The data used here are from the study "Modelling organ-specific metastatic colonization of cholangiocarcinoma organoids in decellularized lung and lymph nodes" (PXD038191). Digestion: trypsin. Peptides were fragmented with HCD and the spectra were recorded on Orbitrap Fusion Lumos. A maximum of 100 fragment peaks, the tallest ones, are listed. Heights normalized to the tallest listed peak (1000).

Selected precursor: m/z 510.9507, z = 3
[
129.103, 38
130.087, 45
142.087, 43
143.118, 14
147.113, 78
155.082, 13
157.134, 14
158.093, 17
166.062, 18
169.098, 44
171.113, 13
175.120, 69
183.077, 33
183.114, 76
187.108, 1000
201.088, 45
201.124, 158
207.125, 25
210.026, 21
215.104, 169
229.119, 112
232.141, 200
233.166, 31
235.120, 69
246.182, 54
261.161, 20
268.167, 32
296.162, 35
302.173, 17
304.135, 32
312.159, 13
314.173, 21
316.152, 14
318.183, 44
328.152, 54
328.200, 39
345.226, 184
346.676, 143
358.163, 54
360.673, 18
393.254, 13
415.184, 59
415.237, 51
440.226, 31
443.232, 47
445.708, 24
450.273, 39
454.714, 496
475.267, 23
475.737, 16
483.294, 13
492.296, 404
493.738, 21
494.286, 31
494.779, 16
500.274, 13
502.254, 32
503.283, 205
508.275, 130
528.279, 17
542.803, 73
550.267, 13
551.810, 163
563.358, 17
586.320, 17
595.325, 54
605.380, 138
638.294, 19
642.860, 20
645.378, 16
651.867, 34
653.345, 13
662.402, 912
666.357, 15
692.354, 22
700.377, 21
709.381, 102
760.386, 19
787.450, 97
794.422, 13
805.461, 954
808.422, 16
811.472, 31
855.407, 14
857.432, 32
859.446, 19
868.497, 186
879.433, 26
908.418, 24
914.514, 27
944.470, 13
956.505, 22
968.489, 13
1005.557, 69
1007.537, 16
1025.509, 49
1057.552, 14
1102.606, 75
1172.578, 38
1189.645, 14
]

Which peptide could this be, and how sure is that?
LN(deam)LSPHGTFLGFVK
Confidence in the match: 99%
Also possible: n/a

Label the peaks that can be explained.
129.103: y(1)-H2O | 130.087: y(1)-NH3 | 147.113: y(1) | 201.124: a(2) | 229.119: b(2) | 246.182: y(2) | 316.152: internal N(deam)LS | 318.183: internal FLG | 393.254: y(3) | 450.273: y(4) | 503.283: y(9)++ | 508.275: b(5)-H2O | 542.803: y(10)-H2O++ | 551.810: y(10)++ | 563.358: y(5) | 586.320: y(11)-H2O++ | 595.325: y(11)++ | 642.860: y(12)-H2O++ | 651.867: y(12)++ | 653.345: internal PHGTFL | 700.377: y(13)-H2O++ | 709.381: y(13)++ | 811.472: y(7) | 868.497: y(8) | 968.489: b(9) | 1005.557: y(9) | 1102.606: y(10) | 1189.645: y(11)